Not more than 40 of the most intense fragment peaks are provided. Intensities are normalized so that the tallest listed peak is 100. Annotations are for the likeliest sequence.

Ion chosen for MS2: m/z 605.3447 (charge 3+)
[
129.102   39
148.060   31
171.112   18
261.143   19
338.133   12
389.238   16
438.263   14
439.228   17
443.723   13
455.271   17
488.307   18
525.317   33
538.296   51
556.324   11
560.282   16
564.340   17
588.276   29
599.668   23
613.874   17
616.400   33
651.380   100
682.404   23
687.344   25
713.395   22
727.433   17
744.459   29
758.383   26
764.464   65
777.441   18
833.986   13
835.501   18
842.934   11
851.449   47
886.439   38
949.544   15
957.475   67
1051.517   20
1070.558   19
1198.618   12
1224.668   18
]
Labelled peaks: 957.475 -> b_9 | 886.439 -> b_8 | 525.317 -> y_14^3 | 616.400 -> y_5 | 148.060 -> y_1 | 588.276 -> b_5 | 744.459 -> y_6 | 758.383 -> b_7 | 687.344 -> b_6 | 682.404 -> y_12^2 | 599.668 -> p-NH3^3 | 713.395 -> b_13^2 | 1070.558 -> b_10 | 261.143 -> y_2 | 777.441 -> b_14^2 | 488.307 -> y_4 | 613.874 -> y_11^2 | 727.433 -> y_6-NH3 | 564.340 -> y_10^2 | 560.282 -> a_5 | 389.238 -> y_3 | 443.723 -> b_8^2 | 833.986 -> b_15^2 | 1198.618 -> b_11 | 338.133 -> b_3
Best candidate: [-17.0265]-QEPLHVAQALQKVKIE
Certainty: 0.99
Modified residues: cyclisation to pyroglutamate on the N-terminus
Calculated monoisotopic mass: 1813.0098 Da
Precursor mass error: +1.4 ppm
Bond coverage: 14 of 15
From protein: Plasminogen activator inhibitor 1 (SERPINE1, P05121)
Observed mass: 1813.012 Da
Residues whose order the peaks leave open: Q1-E2
Probably mixed in: LGEYKFQNALLVRYT [z=3] - 171.112 -> b_2 | 439.228 -> y_3 | 538.296 -> y_4 | 651.380 -> y_5 | 764.464 -> y_6 | 835.501 -> y_7 | 949.544 -> y_8 | 1051.517 -> b_9 | 1224.668 -> y_10

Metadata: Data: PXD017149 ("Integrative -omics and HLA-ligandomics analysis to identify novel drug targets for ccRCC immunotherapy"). The sample was obtained from Homo sapiens. Experimental condition: material: tumor tissue; clinical group: clear cell renal cell carcinoma; extract: HLA class II peptides (Tü39 and L243 immunoprecipitation). Measurement was carried out with no protease digestion. Data were collected with HCD fragmentation on LTQ Orbitrap.